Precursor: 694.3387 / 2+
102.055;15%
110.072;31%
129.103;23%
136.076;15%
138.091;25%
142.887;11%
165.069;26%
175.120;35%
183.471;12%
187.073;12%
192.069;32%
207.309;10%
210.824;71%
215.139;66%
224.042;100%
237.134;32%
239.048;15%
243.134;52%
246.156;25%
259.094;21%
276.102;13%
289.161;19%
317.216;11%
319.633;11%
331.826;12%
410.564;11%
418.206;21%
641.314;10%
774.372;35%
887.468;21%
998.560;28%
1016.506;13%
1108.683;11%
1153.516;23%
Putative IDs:
#1 IEEEIDQIENR | 99%
Molecular formula: C57H94N16O24 | Calculated monoisotopic mass: 1386.6627 Da | Precursor error: +0.1 ppm | Intensity explained: 32% | Backbone bonds with an ion: 7 of 10 | Protein match: DNA repair protein RecN (recN, P17894) | Position in protein: 330-340
Assignments:
102.055;15% E immonium
110.072;31% ?
129.103;23% ?
136.076;15% ?
138.091;25% ?
142.887;11% ?
165.069;26% ?
175.120;35% y(1)
183.471;12% ?
187.073;12% ?
192.069;32% ?
207.309;10% ?
210.824;71% ?
215.139;66% a(2)
224.042;100% ?
237.134;32% ?
239.048;15% ?
243.134;52% b(2)
246.156;25% ?
259.094;21% ?
276.102;13% ?
289.161;19% y(2)
317.216;11% ?
319.633;11% ?
331.826;12% ?
410.564;11% ?
418.206;21% y(3)
641.314;10% ?
774.372;35% y(6)
887.468;21% y(7)
998.560;28% ?
1016.506;13% y(8)
1108.683;11% ?
1153.516;23% ?

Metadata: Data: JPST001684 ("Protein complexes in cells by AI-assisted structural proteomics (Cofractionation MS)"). Sample source (organism): Bacillus subtilis subsp. subtilis str. 168. The sample: strain: 168. Enzyme: trypsin. The instrument was Q Exactive.